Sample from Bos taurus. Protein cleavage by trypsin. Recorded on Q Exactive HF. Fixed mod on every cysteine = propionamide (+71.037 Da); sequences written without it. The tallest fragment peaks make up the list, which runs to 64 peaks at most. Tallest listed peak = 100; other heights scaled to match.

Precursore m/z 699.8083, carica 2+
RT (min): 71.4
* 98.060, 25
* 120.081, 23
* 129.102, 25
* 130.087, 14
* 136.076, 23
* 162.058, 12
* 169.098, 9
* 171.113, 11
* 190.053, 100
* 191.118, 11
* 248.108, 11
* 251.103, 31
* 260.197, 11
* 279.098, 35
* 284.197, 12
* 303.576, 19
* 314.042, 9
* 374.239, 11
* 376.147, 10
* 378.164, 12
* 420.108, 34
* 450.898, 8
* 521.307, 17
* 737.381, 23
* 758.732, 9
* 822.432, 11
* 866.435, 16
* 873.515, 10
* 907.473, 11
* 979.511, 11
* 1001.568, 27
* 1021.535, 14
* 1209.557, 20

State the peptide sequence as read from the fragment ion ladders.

Since the precursor at m/z 699.8083 has charge 2+, its neutral mass is 1397.602 Da.

Beginning at water plus a proton (19.018), read the y ions from the C-terminus:
y2 260.197: +241.179 = possibly K + L/I (order not shown)
y3 374.239: +114.042 = N
y4 521.307: +147.068 = F
y6 737.381: +216.074 = possibly D + T, or E + S (order not shown)
y7 866.435: +129.054 = E
y8 979.511: +113.076 = L/I
y10 1209.557: +230.046 = a mass that would fit D + D
Last y ion to whole peptide (MH+): 189.05 = M(+15.99) with the terminal +42.01

Start at 1.007 (a proton) and follow the b series from the N-terminus:
b1 190.053: +189.046 = M(+15.99) with the terminal +42.01
b3 420.108: +230.055 = a mass that would fit D + D

From these steps alone: [Acetyl]-M[Oxidation]{230.055}LE{216.074}FN{241.179}. Read L as L or I.

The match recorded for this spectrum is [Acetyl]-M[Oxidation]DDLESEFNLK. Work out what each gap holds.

The gap of 230.055 is DD, calculated 230.054.
The gap of 216.074 is SE, calculated 216.075.
The gap of 241.179 is LK, calculated 241.179.
The peptide's calculated mass is 1397.602 Da.

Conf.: very strong, 99%
Fragment matches: immonium F (120.081), y1-H2O (129.102), y1-NH3 (130.087), a1 (162.058), b1 (190.053), y2 (260.197), y3 (374.239), b3 (420.108), y4 (521.307), y6 (737.381), y7 (866.435), y8 (979.511), y10 (1209.557)